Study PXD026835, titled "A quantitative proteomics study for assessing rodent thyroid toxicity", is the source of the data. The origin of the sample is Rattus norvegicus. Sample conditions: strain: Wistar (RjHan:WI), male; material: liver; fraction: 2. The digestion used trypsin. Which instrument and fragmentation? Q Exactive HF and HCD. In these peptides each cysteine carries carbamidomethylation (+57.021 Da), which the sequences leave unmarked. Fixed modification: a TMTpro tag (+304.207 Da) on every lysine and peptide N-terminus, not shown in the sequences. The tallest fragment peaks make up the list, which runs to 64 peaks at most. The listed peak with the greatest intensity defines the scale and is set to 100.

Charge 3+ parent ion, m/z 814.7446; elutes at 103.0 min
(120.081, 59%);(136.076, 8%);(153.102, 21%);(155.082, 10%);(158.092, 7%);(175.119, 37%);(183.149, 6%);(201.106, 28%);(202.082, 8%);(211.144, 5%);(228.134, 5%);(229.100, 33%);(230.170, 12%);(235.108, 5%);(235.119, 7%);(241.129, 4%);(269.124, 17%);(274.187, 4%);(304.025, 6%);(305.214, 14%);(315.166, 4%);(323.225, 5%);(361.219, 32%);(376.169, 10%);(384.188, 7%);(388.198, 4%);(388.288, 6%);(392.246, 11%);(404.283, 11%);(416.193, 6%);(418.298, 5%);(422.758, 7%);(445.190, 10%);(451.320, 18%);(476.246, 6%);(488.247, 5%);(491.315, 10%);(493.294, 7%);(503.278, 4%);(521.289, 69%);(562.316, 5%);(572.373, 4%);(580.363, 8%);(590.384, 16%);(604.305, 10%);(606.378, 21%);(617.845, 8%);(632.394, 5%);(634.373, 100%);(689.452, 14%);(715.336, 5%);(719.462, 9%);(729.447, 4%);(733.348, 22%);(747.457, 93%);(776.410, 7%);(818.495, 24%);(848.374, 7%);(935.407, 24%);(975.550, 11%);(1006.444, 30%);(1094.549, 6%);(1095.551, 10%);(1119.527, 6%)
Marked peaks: 175.12 (y1); 274.19 (y2); 361.22 (y3); 476.25 (y4); 604.31 (y5); 733.35 (y6); 848.37 (y7); 935.41 (y8); 1006.44 (y9); 1119.53 (y10); 392.25 (b1); 521.29 (b2); 634.37 (b3); 747.46 (b4); 975.55 (b6); 158.09 (y1-NH3); 715.34 (y6-H2O); 503.28 (b2-H2O); 729.45 (b4-H2O); 493.29 (a2); 606.38 (a3); 719.46 (a4); 183.15 (IP-CO internal); 201.11 (PM-CO internal); 202.08 (SN internal); 211.14 (IP internal); 228.13 (NL internal); 229.10 (PM internal); 235.11 (FS internal); 315.17 (SNL internal); 376.17 (PMF internal); 120.08 (immonium F); 305.21 (whole tag)
Candidate: SEIIPMFSNLASDEQDSVR, almost certain
Modified residues: only the fixed ones
Precursor mass error: +2.1 ppm
Matched intensity: 71%
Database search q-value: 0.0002
Protein's organism: Rattus norvegicus
Residues the ladder does not order: P5-M6, F7-N9